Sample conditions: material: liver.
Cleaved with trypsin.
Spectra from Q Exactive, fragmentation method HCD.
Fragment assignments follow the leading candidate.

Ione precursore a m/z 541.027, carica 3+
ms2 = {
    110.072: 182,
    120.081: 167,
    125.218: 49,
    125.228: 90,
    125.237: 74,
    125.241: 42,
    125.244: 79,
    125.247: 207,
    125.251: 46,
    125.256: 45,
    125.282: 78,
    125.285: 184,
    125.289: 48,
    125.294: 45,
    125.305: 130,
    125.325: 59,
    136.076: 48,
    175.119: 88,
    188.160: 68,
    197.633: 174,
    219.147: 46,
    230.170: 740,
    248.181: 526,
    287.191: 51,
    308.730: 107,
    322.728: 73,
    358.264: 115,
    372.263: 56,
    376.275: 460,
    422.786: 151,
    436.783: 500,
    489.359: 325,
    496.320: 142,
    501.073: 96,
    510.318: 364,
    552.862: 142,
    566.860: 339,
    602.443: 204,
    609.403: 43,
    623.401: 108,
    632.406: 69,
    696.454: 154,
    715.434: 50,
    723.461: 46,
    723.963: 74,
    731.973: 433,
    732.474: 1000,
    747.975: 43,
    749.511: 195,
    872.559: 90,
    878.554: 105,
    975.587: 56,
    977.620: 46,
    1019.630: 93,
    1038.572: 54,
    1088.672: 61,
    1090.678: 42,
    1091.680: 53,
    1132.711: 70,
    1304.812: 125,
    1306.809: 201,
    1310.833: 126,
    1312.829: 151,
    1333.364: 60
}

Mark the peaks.
  120.081 F immonium
  230.170 tag ion
  287.191 b(1)
  322.728 b(2)^2+
  358.264 y(1)-H2O
  372.263 b(3)^2+
  376.275 y(1)
  436.783 b(4)^2+
  489.359 y(2)
  510.318 b(5)^2+
  566.860 b(6)^2+
  602.443 y(3)
  623.401 b(7)^2+
  749.511 y(4)
  872.559 b(4)
  878.554 y(5)
  977.620 y(6)
  1019.630 b(5)
  1132.711 b(6)

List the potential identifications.
(tmt)-GK(tmt)VEFLLK(tmt) (99%)

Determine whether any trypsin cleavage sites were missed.
Yes, 1: after K2.

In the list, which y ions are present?
y1, y2, y3, y4, y5 and y6.